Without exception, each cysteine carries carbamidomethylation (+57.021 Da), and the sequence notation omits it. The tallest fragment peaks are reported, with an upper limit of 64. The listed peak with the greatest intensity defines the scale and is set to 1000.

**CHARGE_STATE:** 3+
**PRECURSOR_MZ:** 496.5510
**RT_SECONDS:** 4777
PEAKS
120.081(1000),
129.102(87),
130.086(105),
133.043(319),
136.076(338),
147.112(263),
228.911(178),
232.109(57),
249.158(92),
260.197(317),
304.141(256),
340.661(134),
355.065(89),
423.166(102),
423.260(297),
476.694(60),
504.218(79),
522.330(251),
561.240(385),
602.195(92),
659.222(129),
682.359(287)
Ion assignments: 147.112 [y1]; 260.197 [y2]; 423.260 [y3]; 522.330 [y4]; 682.359 [y5]; 602.195 [b5]; 659.222 [b6]; 129.102 [y1-18]; 130.086 [y1-17]; 304.141 [b3-98]; 504.218 [b5-98]; 561.240 [b6-98]; 423.166 [internal-CVY]; 120.081 [imm F]; 133.043 [imm C(cam)]; 136.076 [imm Y]
Matches:
1. S(ph)PHEAGFCVYLK: confident, 99%
Mods: phosphorylation on S1
Molecular formula: C64H95N16O21PS
Calculated mass: 1486.6316 Da
Mass error: -0.3 ppm
Share of listed intensity explained: 88%
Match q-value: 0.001
Precursor neutral mass: 1486.631 Da
Order not shown by the fragments: S1-A5

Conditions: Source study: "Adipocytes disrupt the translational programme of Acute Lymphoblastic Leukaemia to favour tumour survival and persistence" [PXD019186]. Source species: Homo sapiens. Experimental condition: strain: Nalm-6; material: leukaemia cells isolated from co-culture; health: acute lymphoblastic leukaemia; medium: RPMI 1640 with 10% FBS; extract: phosphopeptides (TiO2 enrichment). The protein sample was treated with trypsin for digestion. What were the spectra measured on? Q Exactive.